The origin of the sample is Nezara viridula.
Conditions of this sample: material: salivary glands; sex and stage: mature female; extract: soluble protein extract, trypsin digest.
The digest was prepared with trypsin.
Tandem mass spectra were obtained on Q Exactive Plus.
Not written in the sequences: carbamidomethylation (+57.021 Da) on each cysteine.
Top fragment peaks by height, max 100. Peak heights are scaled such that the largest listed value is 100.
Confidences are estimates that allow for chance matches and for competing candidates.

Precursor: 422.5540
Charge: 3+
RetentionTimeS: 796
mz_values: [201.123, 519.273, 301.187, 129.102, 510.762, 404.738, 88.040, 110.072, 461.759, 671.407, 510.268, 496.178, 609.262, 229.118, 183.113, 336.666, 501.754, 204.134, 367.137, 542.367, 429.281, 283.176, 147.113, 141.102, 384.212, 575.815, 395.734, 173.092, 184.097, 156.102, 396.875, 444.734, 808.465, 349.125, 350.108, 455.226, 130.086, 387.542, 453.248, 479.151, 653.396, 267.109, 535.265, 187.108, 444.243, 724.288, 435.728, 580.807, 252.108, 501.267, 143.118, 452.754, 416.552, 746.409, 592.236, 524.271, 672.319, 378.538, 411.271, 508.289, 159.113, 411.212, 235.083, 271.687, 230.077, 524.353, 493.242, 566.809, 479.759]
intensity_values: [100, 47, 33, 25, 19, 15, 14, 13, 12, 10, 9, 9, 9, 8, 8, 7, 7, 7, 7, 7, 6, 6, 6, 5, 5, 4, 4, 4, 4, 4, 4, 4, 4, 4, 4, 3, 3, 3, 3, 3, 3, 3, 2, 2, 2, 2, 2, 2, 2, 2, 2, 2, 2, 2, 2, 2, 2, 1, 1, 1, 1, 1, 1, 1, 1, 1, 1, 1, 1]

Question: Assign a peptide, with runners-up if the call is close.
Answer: DLDNHEIKPGK, confident

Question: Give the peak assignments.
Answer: a1 (88.040), immonium H (110.072), y1-H2O (129.102), y1-NH3 (130.086), y1 (147.113), y2-NH3 (187.108), a2 (201.123), y2 (204.134), b2 (229.118), internal DN (230.077), internal NH (252.108), internal HE (267.109), y5^2+ (271.687), y3-H2O (283.176), y3 (301.187), internal DNH (367.137), y10^3+ (384.212), y7-H2O^2+ (395.734), y7^2+ (404.738), y4-H2O (411.271), precursor-H2O^3+ (416.552), y4 (429.281), y8-H2O^2+ (452.754), y8-NH3^2+ (453.248), y8^2+ (461.759), internal DNHE (496.178), internal HEIK (508.289), y9-H2O^2+ (510.268), y9-NH3^2+ (510.762), y9^2+ (519.273), y5 (542.367), y10-H2O^2+ (566.809), y10^2+ (575.815), y6-H2O (653.396), y6 (671.407), b6 (724.288), y7 (808.465)